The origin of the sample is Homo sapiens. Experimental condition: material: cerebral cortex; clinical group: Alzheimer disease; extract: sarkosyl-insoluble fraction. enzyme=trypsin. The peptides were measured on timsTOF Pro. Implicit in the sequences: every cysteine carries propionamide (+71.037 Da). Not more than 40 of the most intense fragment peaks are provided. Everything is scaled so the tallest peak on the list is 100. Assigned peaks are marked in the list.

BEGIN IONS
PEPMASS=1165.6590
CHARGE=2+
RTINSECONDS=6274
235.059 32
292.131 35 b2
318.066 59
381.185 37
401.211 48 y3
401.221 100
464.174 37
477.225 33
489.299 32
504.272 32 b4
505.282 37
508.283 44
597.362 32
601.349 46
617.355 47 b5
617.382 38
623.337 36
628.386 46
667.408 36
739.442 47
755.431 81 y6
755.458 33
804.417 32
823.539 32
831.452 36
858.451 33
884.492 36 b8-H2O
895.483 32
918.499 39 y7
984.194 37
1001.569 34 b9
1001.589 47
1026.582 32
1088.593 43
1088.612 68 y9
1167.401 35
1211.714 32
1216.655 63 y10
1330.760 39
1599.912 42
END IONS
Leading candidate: YQVLLDGLVLQGLYQLLEPR (highly likely, 90%)
PTMs: none
Monoisotopic mass: 2329.3046 Da
Cleavages seen: 9 of 19
Neutral mass: 2329.303 Da
Residues the ladder does not order: Y1-Q2, V3-L4, D6-V9, G12-L13, Q15-L17, E18-R20